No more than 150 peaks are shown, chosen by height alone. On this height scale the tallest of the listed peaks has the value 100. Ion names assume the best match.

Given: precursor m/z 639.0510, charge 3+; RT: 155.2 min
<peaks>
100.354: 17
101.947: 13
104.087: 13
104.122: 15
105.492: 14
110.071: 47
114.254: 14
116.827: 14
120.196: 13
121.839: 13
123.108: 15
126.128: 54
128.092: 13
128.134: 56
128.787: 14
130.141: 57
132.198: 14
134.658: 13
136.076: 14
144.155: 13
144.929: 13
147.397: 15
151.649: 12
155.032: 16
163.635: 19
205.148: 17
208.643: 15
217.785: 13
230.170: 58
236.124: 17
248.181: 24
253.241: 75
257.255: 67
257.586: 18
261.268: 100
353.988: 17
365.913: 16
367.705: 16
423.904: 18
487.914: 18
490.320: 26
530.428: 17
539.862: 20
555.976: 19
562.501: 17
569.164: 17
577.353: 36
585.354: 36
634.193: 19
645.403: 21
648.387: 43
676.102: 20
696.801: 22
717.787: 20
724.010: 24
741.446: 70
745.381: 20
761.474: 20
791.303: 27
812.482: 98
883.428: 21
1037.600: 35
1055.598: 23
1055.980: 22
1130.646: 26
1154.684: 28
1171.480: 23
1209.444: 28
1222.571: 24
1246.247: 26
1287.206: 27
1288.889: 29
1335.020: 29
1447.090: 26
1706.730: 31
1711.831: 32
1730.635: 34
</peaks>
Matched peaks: {"490.320": "y2+", "577.353": "y3+", "648.387": "y4+", "761.474": "y5+", "585.354": "b5+", "741.446": "b7+", "812.482": "b8+", "1055.598": "b11+", "1154.684": "b12+", "1037.600": "b11-H2O+", "230.170": "cleaved tag", "126.128": "tag reporter", "128.134": "tag reporter", "130.141": "tag reporter"}
Possible peptides:
  (tmt)-GLGGAVGAVGSVIASNK(tmt) 99%
PTMs: a TMT 6/10/11-plex tag on the N-terminus and a TMT 6/10/11-plex tag on K17
Calculated monoisotopic mass: 1914.1304 Da
Precursor error: +0.4 ppm
Bond coverage: 8 of 16
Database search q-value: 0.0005
Stretches of unproven order: G1-A5, V6-G7, V9-S11, N16-K17

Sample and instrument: organism=Mytilus galloprovincialis. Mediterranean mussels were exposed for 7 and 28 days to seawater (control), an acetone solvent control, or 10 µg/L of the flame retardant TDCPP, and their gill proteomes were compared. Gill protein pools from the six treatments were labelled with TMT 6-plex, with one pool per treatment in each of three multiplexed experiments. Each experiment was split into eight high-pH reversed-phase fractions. Experimental condition: run type: fraction series; material: gills; mixed conditions: control, solvent control (acetone) and TDCPP 10 µg/L at 7 and 28 days; extract: high pH reversed-phase peptide fraction; fraction: fraction 8. The protein sample was treated with trypsin for digestion. The instrument used was LTQ Orbitrap Elite.